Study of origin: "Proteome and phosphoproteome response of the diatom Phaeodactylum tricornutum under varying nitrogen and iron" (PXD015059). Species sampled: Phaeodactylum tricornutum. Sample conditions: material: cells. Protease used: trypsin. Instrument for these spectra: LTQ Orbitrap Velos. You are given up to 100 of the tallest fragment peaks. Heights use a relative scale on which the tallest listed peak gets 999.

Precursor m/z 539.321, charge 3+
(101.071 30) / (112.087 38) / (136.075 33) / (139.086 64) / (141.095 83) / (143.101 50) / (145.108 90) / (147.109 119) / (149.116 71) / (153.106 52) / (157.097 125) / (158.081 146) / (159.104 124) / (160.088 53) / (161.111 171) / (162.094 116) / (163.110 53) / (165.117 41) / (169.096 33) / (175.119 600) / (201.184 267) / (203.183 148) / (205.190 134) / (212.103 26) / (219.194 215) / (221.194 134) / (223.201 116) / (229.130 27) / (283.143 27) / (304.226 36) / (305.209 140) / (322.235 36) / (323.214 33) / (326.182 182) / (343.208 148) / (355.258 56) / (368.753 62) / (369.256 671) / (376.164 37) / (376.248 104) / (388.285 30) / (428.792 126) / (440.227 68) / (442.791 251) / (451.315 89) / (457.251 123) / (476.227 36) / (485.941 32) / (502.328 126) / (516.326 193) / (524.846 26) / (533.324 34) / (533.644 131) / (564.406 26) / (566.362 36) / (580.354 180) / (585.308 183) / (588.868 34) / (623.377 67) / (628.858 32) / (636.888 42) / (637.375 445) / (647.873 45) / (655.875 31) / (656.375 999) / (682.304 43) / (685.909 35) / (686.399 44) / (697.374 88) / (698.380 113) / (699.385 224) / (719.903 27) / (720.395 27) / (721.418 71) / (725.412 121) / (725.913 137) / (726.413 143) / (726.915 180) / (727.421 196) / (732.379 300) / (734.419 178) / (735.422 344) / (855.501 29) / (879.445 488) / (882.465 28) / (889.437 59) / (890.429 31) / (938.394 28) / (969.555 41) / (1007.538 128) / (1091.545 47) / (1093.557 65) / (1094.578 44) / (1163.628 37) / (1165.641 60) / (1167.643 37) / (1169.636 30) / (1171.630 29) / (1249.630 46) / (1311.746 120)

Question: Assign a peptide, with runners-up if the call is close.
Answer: (+304.21)-K(+304.21)FFQNPAR (99%)

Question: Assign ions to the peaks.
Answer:
Imm-Q: 101.07
Imm-R-17: 112.09
y_1: 175.12
y_4^2+: 229.13
y_3-17: 326.18
y_3: 343.21
b_1^2+: 369.26
y_7^2+: 440.23
b_2^2+: 442.79
y_4: 457.25
b_3^2+: 516.33
p-18^3+: 533.32
p-17^3+: 533.64
b_4^2+: 580.35
y_5: 585.31
b_5-17^2+: 628.86
b_5^2+: 637.38
b_6^2+: 685.91
b_7^2+: 721.42
y_6: 732.38
y_7: 879.45

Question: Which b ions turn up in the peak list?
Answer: b1, b2, b3, b4, b5, b6 and b7.

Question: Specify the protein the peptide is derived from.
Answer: Uncharacterized protein (PTTT1_LOCUS47681, A0A8J9TEG4), residues 65 to 72.

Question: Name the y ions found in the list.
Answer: y1, y3, y4, y5, y6 and y7.

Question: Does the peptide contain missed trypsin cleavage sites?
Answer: Yes; the enzyme missed 1, after K1.